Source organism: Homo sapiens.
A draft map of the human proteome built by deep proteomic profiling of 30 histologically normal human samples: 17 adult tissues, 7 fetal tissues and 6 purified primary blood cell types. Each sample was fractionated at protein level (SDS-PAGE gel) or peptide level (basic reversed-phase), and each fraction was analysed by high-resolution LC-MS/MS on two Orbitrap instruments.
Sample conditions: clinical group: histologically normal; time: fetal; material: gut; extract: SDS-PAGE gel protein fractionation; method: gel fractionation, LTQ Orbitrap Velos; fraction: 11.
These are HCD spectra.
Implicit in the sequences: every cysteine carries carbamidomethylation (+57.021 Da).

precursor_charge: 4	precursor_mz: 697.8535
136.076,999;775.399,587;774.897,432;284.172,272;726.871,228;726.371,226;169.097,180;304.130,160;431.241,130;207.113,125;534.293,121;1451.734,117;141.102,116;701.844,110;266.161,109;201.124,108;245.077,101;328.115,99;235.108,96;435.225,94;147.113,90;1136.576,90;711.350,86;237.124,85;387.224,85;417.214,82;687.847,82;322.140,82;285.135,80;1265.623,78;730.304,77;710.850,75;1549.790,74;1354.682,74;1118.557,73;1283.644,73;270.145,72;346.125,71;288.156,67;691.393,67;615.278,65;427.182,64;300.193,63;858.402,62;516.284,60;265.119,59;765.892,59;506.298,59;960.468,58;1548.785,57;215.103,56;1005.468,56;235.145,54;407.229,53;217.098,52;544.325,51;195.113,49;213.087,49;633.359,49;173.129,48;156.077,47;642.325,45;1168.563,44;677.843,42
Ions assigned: y1 = 147.113, y2 = 284.172, y3 = 431.241, y4 = 544.325, y5 = 691.393, y9 = 1136.576, y10 = 1283.644, y10++ = 642.325, y11 = 1354.682, y11++ = 677.843, y12 = 1451.734, y12++ = 726.371, y13 = 1548.785, y13++ = 774.897, b2 = 235.108, b3 = 322.140, b4 = 435.225, b5 = 534.293, b6 = 633.359, y2-H2O = 266.161, y9-H2O = 1118.557, y10-H2O = 1265.623, y13-H2O++ = 765.892, b2-H2O = 217.098, b3-H2O = 304.130, b4-H2O = 417.214, b5-H2O = 516.284, b9-H2O = 960.468, a2 = 207.113, a4 = 407.229, a5 = 506.298, int. PA-CO = 141.102, int. PA = 169.097, int. SL-CO = 173.129, int. PP = 195.113, int. SL = 201.124, int. VD = 215.103, int. TY-CO = 237.124, int. DE = 245.077, int. TY = 265.119, int. SSL-H2O = 270.145, int. FH = 285.135, int. SSL = 288.156, int. SLV = 300.193, int. DET-H2O = 328.115, int. DET = 346.125, int. SSLV = 387.224, int. PPAFSD = 615.278, imm Y = 136.076, y12++ isotope = 726.871, y13++ isotope = 775.399, y13 isotope = 1549.790
Likeliest peptide: FSSLVVDETYVPPAFSDDKFIFHK, 0.99
Monoisotopic mass: 2787.3796 Da
Explained intensity: 89%
Protein match: Alpha-fetoprotein (AFP, P02771)
Measured neutral mass: 2787.385 Da